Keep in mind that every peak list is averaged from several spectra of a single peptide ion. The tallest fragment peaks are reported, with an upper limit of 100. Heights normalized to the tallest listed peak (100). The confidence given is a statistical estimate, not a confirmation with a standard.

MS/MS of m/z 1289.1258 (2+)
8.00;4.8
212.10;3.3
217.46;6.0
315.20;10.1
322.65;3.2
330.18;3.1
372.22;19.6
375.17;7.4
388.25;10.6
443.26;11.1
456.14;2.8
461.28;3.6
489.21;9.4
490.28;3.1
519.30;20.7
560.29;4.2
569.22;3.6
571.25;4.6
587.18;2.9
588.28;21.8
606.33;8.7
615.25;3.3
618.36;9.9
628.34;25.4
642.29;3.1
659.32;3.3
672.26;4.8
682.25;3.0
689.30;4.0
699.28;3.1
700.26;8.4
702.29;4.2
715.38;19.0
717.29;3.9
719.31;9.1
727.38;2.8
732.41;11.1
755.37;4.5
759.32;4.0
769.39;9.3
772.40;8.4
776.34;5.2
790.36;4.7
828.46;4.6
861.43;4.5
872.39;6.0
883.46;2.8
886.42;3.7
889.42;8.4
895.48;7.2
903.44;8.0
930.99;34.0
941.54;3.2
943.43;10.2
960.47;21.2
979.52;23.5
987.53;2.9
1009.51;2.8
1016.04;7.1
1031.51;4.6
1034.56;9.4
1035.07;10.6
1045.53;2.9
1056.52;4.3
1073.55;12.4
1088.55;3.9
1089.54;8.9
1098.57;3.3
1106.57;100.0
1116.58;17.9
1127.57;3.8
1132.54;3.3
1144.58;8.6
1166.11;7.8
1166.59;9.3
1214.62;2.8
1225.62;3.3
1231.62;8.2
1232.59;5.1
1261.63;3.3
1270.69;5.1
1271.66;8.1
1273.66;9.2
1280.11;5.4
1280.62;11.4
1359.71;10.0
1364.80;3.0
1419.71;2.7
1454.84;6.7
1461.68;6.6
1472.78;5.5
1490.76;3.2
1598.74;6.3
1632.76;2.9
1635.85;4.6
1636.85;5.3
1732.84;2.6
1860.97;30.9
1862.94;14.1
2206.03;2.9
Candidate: MDNGEGLPQYIKDHPIYYAGPAK
Reliability: very high, 99%
Modifications: none | Chemical formula: C117H173N29O35S | Cleavages seen: 15 of 22 | Order taken from the database: M1-D2, N3-E5, P8-Q9, P15-I16, P21-K23
What each peak is:
  315.20 y3
  372.22 y4
  443.26 y5
  587.18 b6-NH3
  606.33 y6
  689.30 a7
  699.28 b7-H2O
  700.26 b7-NH3
  717.29 b7
  769.39 y7
  930.99 y16++
  979.52 y9
  987.53 y17++
  1016.04 y18++
  1116.58 y10
  1166.11 y21++
  1166.59 y21++ isotope
  1231.62 y11
  1280.11 precursor-H2O++
  1280.62 precursor-NH3++
  1359.71 y12
  1461.68 b13
  1472.78 y13
  1598.74 b14
  1635.85 y14
  1636.85 y14 isotope
  1860.97 y16
  2206.03 b19

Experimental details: The sample material stems from Escherichia coli. Precursor fragmentation: HCD.